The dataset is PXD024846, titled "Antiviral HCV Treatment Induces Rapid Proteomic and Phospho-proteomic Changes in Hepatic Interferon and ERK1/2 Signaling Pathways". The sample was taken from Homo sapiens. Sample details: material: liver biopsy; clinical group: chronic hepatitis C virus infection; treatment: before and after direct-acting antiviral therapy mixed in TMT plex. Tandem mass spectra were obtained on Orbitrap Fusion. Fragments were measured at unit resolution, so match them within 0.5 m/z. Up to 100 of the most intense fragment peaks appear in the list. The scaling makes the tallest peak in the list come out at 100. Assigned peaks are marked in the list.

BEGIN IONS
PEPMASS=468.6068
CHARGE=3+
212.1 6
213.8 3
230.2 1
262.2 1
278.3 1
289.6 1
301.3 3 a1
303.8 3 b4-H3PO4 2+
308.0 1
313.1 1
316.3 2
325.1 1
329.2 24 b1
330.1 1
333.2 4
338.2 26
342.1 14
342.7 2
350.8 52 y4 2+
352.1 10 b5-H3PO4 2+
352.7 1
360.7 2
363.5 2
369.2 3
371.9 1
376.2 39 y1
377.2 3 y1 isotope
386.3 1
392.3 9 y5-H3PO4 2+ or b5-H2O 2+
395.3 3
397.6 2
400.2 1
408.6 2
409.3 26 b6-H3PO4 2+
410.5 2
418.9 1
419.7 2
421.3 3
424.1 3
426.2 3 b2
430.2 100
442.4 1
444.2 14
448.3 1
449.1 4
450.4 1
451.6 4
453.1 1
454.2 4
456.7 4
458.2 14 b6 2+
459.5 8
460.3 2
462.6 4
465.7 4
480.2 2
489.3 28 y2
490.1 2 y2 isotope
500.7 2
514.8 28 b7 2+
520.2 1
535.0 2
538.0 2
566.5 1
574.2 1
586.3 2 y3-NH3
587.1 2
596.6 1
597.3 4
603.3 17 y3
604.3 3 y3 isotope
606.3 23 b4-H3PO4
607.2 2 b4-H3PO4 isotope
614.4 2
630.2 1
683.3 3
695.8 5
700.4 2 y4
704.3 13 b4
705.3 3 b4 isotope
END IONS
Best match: [TMT6plex]-VPPT[Phospho]PNLK[TMT6plex], very strong, 99%
PTMs: a TMT 6/10/11-plex tag on the N-terminus, phosphorylation on T4 and a TMT 6/10/11-plex tag on K8
Elemental formula: C56[13C]8H109N12[15N]2O18P
Cleavages seen: 6 of 7
Organism: Homo sapiens
Order not fixed by the main ion series: P3-T4